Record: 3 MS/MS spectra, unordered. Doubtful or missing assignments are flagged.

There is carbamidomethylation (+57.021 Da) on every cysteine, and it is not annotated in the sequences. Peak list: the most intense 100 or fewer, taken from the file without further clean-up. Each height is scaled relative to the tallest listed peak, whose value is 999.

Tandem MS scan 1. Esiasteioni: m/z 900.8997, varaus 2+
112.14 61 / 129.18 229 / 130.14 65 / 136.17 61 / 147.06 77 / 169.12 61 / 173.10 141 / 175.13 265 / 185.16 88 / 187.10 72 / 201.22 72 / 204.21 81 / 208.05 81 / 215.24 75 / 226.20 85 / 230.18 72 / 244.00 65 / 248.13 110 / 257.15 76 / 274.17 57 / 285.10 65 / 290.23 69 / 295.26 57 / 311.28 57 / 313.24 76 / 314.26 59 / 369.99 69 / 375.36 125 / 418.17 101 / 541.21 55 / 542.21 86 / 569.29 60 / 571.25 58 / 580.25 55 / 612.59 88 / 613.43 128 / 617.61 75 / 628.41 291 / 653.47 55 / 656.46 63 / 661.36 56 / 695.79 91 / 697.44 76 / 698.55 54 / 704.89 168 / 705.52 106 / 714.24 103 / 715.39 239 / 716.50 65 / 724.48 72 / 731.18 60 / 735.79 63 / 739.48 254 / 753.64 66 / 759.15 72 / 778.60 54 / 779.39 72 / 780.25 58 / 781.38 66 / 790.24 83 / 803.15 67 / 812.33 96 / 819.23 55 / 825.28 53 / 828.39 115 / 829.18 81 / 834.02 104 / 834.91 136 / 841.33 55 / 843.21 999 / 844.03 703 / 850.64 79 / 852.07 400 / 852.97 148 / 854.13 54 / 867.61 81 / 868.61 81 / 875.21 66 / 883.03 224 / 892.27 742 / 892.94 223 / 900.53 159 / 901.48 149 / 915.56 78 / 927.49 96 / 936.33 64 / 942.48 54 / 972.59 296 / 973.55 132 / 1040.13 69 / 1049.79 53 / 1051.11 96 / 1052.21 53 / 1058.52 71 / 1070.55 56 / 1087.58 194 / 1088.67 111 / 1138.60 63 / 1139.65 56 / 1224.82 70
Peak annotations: y1 = 175.13; y2 = 290.23; y3 = 418.17; y5 = 628.41; y6 = 715.39; y8 = 915.56; y9 = 972.59; y10 = 1087.58; y12^2 = 656.46; y13^2 = 704.89; b2 = 226.20; b6 = 714.24; y6-H2O = 697.44; y10-NH3 = 1070.55; y14-H3PO4^2 = 739.48; b2-H2O = 208.05; b3-H3PO4 = 295.26; b7-NH3 = 812.33; p-H3PO4^2 = 852.07; p-H2O^2 = 892.27; y6 isotope = 716.50; y9 isotope = 973.55; y10 isotope = 1088.67
Candidates, best first:
1. QPS[+79.9663]PSHDGSLSPLQDR (probable)
Molecular formula: C71H114N23O30P | Backbone bonds with an ion: 11 of 15 | Protein: Protein phosphatase 1 regulatory subunit 14A (PPP1R14A, Q96A00) | Order not shown by the fragments: Q1-P2, S5-H6, S9-L10, P12-L13

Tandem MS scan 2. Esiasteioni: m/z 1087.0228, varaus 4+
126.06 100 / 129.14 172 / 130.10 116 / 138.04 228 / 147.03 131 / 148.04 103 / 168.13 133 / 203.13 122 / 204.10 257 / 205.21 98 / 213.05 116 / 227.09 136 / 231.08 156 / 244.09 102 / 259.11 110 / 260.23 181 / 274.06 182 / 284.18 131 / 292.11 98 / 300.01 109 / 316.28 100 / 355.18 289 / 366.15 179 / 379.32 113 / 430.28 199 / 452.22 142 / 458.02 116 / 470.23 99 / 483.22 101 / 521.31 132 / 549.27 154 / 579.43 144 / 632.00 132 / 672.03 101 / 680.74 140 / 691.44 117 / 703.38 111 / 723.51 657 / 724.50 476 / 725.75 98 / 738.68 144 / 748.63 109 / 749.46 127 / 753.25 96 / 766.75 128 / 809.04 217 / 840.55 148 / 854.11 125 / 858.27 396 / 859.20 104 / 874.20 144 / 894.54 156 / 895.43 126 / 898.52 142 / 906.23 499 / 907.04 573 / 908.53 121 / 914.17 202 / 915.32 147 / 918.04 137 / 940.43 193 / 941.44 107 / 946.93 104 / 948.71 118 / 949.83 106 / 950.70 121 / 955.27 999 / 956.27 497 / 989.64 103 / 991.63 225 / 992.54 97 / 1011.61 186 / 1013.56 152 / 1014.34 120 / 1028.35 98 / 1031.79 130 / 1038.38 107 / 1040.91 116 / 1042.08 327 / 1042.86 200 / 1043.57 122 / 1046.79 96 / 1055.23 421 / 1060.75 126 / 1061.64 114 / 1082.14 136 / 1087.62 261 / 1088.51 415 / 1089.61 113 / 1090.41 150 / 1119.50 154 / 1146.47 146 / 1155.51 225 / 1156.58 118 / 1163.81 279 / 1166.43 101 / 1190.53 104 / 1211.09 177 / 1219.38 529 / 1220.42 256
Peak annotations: y1 = 147.03; y2 = 260.23; y4 = 430.28; y7 = 723.51; y18^2 = 955.27; b2 = 231.08; b10 = 1119.50; b14^2 = 749.46; b18^2 = 898.52; b20^2 = 1013.56; b21^2 = 1042.08; b24^2 = 1219.38; y1-H2O = 129.14; a2 = 203.13; y16^2 or b8-H2O = 858.27; y18-H3PO4^2 or y17^2 = 906.23
Candidates, best first:
1. TESVSDKEDKPPLAPSGGTEGPEQPPPPCPSQTGS[+79.9663]PPVGLIK (likely)
2. TESVSDKEDKPPLAPSGGTEGPEQPPPPCPSQT[+79.9663]GSPPVGLIK (unlikely)
3. TESVSDKEDKPPLAPSGGTEGPEQPPPPCPS[+79.9663]QTGSPPVGLIK (unlikely)
Protein: Ataxin-2-like protein (ATXN2L, Q8WWM7)

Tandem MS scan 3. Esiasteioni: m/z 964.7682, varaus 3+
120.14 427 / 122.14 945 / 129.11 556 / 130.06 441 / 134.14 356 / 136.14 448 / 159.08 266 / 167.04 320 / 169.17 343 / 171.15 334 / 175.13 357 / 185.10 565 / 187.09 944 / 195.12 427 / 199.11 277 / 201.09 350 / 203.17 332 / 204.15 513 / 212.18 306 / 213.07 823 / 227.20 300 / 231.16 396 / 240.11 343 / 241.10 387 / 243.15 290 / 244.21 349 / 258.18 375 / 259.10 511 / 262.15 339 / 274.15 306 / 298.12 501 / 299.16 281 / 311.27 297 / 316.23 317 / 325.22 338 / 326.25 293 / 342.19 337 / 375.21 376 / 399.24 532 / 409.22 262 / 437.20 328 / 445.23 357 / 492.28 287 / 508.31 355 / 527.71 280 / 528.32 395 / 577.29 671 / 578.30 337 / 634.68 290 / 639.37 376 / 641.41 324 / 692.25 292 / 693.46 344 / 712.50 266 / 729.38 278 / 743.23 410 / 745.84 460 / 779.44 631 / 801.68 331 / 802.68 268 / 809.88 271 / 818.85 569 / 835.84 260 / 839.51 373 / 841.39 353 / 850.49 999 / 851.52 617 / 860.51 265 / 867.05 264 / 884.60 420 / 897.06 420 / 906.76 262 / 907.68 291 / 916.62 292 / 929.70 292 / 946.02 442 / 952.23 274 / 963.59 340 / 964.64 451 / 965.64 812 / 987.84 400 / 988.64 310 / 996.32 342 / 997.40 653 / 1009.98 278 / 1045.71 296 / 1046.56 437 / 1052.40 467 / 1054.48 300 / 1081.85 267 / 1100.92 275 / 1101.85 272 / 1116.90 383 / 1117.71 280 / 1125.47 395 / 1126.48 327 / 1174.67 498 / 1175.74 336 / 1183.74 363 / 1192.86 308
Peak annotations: y1 = 175.13; y2 = 262.15; y3 = 375.21; y5 = 577.29; y6 = 692.25; y7 = 779.44; y8 = 850.49; y11 = 1174.67; y17^2 = 946.02; y18^2 = 1009.98; y19^2 = 1045.71; b2 = 231.16; b17-H3PO4^2 = 916.62; a2 = 203.17; b20^2 or y20-H2O^2 = 1100.92; y5 isotope = 578.30; y8 isotope = 851.52; y11 isotope = 1175.74
Candidates, best first:
1. ETEGEEQAQLLHVSS[+79.9663]PNLASDSDLSR (likely)
2. ETEGEEQAQLLHVS[+79.9663]SPNLASDSDLSR (unlikely)
Protein: Potassium voltage-gated channel subfamily A member 1 (KCNA1, Q09470)

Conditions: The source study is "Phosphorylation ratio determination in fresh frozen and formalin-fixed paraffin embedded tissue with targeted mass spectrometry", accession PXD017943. Origin (species): Homo sapiens. The data come from Orbitrap Fusion Lumos. Expect fragment mass errors of up to 0.5 m/z.